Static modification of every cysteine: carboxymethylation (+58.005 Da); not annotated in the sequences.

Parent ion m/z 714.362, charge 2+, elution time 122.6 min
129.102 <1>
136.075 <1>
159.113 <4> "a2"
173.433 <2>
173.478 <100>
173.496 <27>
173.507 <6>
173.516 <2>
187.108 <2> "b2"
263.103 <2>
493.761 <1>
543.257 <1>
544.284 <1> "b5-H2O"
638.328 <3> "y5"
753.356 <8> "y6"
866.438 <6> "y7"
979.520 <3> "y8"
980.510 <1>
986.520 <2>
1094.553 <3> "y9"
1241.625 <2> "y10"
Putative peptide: SVFDLIDTFQSR (0.99)
Modified residues: none
Molecular formula: C64H98N16O21
Explained intensity: 19%
Measured neutral mass: 1426.709 Da
Stretches of unproven order: S1-V2, T8-R12

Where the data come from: Derived from Sus scrofa. Digestion enzyme: trypsin. Instrument: Orbitrap Fusion.